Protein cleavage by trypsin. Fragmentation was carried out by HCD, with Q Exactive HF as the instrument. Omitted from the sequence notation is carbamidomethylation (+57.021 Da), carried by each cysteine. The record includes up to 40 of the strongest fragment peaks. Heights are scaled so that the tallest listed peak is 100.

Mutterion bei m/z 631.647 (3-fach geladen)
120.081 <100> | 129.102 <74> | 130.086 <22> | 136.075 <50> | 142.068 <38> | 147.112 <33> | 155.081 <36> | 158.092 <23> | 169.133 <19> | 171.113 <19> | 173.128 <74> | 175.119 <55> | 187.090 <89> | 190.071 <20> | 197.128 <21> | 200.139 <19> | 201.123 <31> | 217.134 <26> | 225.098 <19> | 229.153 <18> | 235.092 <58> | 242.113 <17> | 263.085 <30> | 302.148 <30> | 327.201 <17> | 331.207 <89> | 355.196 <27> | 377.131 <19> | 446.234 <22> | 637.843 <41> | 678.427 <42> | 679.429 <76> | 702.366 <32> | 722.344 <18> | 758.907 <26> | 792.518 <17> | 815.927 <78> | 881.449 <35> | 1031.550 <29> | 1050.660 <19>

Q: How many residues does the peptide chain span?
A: The peptide is 16 residues long.

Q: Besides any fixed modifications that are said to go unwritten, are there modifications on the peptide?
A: None to report.

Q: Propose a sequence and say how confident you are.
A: MMNLESRPVIFEDVGR
Reliability: secure

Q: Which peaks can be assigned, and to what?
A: imm(F) (120.081), y1-NH3 (158.092), PV-CO internal (169.133), y1 (175.119), PV internal (197.128), a2 (235.092), b2 (263.085), y3 (331.207), b3 (377.131), y4 (446.234), y11^2 (637.843), y12^2 (702.366), y6 (722.344), y13^2 (758.907), y14^2 (815.927), y15^2 (881.449), y9 (1031.550)

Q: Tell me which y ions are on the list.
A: y1, y3, y4, y6, y9, y11, y12, y13, y14 and y15.